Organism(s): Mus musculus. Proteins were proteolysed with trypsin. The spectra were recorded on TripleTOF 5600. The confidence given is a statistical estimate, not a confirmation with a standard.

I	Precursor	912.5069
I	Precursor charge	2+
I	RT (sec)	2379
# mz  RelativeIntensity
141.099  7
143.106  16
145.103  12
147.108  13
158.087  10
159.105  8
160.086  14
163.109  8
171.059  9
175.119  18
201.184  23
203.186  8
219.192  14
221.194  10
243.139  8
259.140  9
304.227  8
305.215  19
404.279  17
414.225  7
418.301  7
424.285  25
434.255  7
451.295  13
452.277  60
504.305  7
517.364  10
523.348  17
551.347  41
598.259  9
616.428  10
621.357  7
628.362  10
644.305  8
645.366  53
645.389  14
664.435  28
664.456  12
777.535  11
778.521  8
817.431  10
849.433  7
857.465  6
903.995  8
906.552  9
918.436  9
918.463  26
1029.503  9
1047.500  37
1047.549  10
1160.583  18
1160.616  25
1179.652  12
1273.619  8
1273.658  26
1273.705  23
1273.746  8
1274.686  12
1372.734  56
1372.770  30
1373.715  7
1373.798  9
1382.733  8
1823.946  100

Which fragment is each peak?
175.12 y1
645.37 y6
817.43 y8
918.46 y9
1047.50 y10
1160.58 y11
1273.66 y12
1372.73 y13
452.28 b1
551.35 b2
664.44 b3
906.55 b5
1179.65 b8
259.14 y2-NH3
1029.50 y10-H2O
424.29 a1
523.35 a2
904.00 precursor-NH3++

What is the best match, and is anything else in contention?
(+304.21)-FVLLETGDQAGITR
Chance of being right: 0.99

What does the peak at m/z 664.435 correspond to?
The ion b3 gives the peak at m/z 664.435; it corresponds to the first 3 residues (FVL), charge 1+.

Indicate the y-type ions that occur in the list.
y1, y6, y8, y9, y10, y11, y12 and y13.